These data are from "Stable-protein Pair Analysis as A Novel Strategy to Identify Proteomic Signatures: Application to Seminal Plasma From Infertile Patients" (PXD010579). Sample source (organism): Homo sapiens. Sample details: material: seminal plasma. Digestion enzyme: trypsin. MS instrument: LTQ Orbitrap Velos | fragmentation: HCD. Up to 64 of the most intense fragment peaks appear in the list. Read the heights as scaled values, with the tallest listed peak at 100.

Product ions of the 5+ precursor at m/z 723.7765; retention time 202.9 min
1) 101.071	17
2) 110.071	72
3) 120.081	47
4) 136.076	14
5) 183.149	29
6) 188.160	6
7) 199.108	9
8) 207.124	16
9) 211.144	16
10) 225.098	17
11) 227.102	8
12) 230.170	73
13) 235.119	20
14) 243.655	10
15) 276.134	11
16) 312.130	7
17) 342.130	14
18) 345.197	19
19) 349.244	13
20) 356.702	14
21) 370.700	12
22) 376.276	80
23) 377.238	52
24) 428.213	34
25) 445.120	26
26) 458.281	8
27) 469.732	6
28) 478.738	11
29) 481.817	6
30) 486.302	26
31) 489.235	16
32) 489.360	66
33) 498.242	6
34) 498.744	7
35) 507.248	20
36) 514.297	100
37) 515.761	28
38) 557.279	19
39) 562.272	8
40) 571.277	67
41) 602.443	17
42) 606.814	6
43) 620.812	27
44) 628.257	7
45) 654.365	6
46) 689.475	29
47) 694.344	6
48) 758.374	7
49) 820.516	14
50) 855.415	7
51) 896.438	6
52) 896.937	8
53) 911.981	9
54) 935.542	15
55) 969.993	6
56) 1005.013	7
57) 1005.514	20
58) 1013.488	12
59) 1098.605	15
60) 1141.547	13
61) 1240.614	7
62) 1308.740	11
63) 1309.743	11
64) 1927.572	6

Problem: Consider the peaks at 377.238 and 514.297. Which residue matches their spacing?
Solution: The step is 137.059; histidine (H) has residue mass 137.059 and matches it.

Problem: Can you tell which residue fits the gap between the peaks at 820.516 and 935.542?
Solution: The residue mass of aspartate (D) is 115.027, which matches the gap of 115.026.

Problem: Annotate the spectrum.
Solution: 376.28 -> y_1 +K[TMT6plex]; 489.36 -> y_2 +L; 602.44 -> y_3 +L; 689.48 -> y_4 +S; 820.52 -> y_5 +M; 935.54 -> y_6 +D; 1098.61 -> y_7 +Y; 1308.74 -> y_9 +PL; 377.24 -> b_1 +[TMT6plex]-F; 514.30 -> b_2 +H; 370.70 -> b_4 2+ +PE; 855.42 -> b_5 +D; 428.21 -> b_5 2+; 478.74 -> b_6 2+ +T; 1013.49 -> b_7 +G; 507.25 -> b_7 2+; 1141.55 -> b_8 +Q; 571.28 -> b_8 2+; 1240.61 -> b_9 +V; 620.81 -> b_9 2+; 694.34 -> b_10 2+ +F; 758.37 -> b_11 2+ +Q; 469.73 -> b_6-H2O 2+; 498.24 -> b_7-H2O 2+; 562.27 -> b_8-H2O 2+; 349.24 -> a_1; 486.30 -> a_2; 183.15 -> int(PL-CO); 199.11 -> int(PE-CO); 207.12 -> int(HP-CO); 211.14 -> int(PL); 225.10 -> int(SH); 227.10 -> int(PE); 235.12 -> int(HP); 276.13 -> int(FQ); 312.13 -> int(SHS); 342.13 -> int(PED); 489.24 -> int(PLYD); 628.26 -> int(PEDTGQ); 101.07 -> Q immonium; 110.07 -> H immonium; 120.08 -> F immonium; 136.08 -> Y immonium; 230.17 -> whole tag; 498.74 -> b_7-H2O 2+ isotope; 1309.74 -> y_9 isotope

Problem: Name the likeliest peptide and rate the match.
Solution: [TMT6plex]-FHPEDTGQVFQVSHSFPHPLYDMSLLK[TMT6plex] - very strong

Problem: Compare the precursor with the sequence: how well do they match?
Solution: The computed m/z is 723.7759; the error is therefore +0.8 ppm.

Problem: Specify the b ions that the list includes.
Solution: b1, b2, b4, b5, b6, b7, b8, b9, b10 and b11.

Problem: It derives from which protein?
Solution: Prostate-specific antigen (KLK3, P07288), residues 81 to 107.

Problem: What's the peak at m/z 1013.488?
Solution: Peak m/z 1013.488 -> b_7: the first 7 residues (FHPEDTG), charge 1+.